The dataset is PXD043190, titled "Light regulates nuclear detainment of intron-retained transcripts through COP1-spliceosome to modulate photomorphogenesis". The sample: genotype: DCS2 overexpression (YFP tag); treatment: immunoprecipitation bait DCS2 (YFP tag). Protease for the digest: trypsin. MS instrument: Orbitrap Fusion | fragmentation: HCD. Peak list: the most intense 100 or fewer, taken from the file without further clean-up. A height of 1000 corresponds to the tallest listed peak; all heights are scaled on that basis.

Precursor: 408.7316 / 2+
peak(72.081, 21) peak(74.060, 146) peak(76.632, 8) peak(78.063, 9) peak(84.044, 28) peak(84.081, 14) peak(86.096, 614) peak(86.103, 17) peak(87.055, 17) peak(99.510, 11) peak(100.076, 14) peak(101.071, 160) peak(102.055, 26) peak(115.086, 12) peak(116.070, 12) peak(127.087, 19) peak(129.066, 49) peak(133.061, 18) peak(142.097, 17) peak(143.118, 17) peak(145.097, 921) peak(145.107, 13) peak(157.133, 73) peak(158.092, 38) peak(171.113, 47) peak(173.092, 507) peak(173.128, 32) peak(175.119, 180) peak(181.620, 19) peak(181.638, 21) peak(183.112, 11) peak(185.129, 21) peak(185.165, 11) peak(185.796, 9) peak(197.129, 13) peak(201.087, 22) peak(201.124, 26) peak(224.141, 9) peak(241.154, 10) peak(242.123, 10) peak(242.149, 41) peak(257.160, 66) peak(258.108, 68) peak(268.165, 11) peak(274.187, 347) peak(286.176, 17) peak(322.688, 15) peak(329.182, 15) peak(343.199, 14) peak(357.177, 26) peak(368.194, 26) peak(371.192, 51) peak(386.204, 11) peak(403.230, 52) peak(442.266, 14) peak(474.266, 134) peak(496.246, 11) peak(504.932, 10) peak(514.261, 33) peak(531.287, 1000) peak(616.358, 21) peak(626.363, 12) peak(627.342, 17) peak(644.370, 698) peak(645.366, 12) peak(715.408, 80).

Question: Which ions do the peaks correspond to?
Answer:
ion	m/z
y1 +R	175.119
y2 +V	274.187
y3 +E	403.230
y4 +A	474.266
y5 +G	531.287
y6 +L	644.370
y6++	322.688
y7 +A	715.408
b2 +TA	173.092
b3 +L	286.176
b4 +G	343.199
y1-NH3	158.092
y2-NH3	257.160
y3-NH3	386.204
y5-NH3	514.261
y6-H2O	626.363
y6-NH3	627.342
b3-H2O	268.165
a1	74.060
a2	145.097
int(GA-CO)	101.071
int(GA)	129.066
int(LG-CO)	143.118
int(AL-CO)	157.133
int(LG)	171.113
int(AL)	185.129
int(AE)	201.087
int(ALG)	242.149
int(GAE)	258.108
int(GAEV)	357.177
int(LGAE)	371.192
immonium V	72.081
immonium E-H2O	84.044
immonium L/I	86.096
immonium E	102.055

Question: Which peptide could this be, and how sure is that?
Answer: {"TALGAEVR": "99%"}

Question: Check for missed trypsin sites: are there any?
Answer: There are none.

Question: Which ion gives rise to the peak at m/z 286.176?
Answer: m/z 286.176 is due to b3, that is, the first 3 residues (TAL), charge 1+.